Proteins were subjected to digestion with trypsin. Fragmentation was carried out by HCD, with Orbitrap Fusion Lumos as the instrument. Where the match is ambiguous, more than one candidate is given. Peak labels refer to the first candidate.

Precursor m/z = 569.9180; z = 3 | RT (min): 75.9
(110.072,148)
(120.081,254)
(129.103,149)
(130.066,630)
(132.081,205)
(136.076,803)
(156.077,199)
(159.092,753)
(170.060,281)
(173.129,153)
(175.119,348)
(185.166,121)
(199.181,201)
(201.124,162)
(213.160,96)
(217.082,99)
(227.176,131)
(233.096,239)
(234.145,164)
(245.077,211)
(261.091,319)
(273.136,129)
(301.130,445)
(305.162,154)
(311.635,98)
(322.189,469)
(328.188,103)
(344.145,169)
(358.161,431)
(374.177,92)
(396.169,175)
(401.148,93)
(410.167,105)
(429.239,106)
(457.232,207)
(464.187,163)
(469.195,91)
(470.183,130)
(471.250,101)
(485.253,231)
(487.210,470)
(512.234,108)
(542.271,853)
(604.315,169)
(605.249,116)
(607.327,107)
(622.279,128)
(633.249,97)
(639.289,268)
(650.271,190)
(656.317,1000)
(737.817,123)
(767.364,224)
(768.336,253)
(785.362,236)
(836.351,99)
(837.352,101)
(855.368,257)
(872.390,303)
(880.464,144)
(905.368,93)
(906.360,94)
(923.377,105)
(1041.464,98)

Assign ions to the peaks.
175.12	y1
322.19	y2
485.25	y3
542.27	y4
656.32	y5
785.36	y6
872.39	y7
487.21	b3
650.27	b4
836.35	b5
923.38	b6
305.16	y2-NH3
639.29	y5-NH3
768.34	y6-NH3
855.37	y7-NH3
469.20	b3-H2O
905.37	b6-H2O
622.28	a4
217.08	internal SE
273.14	internal YH-CO
301.13	internal YH
110.07	imm. H
120.08	imm. F
136.08	imm. Y
159.09	imm. W
837.35	b5 M+1

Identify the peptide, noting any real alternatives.
WYHYWSENGYFR - 99%